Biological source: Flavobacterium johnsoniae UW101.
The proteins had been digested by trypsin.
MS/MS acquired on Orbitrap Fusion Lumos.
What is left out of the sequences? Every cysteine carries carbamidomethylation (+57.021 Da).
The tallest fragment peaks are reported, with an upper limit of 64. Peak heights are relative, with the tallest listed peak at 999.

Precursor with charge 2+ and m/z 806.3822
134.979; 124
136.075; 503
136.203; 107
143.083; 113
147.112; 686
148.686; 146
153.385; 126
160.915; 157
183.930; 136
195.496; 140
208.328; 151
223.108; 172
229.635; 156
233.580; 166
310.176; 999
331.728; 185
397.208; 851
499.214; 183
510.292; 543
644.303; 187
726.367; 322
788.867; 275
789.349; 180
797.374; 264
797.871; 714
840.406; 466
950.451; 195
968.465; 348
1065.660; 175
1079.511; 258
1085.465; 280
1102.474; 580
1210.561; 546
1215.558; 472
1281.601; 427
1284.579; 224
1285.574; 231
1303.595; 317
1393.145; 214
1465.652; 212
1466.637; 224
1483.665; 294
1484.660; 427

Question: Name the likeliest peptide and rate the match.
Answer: KSDANQQNSELSYK
Conf.: very high, 99%

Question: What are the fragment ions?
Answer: 136.08 -> imm. Y | 147.11 -> y1 | 310.18 -> y2 | 397.21 -> y3 | 499.21 -> b5-NH3 | 510.29 -> y4 | 644.30 -> b6 | 726.37 -> y6 | 797.37 -> prec-H2O++ | 797.87 -> prec-NH3++ | 840.41 -> y7 | 950.45 -> y8-H2O | 968.47 -> y8 | 1079.51 -> y9-NH3 | 1102.47 -> b10 | 1210.56 -> y10 | 1215.56 -> b11 | 1281.60 -> y11 | 1284.58 -> b12-H2O | 1285.57 -> b12-NH3 | 1465.65 -> b13 | 1466.64 -> y13-NH3 | 1483.67 -> y13 | 1484.66 -> y13 13C

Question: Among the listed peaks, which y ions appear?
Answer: y1, y2, y3, y4, y6, y7, y8, y10, y11 and y13.

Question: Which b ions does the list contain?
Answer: b6, b10, b11 and b13.

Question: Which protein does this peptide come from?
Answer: Uncharacterized protein (Fjoh_0687, A5FM46), residues 157 to 170.

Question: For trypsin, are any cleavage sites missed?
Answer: 1 left uncut: after K1.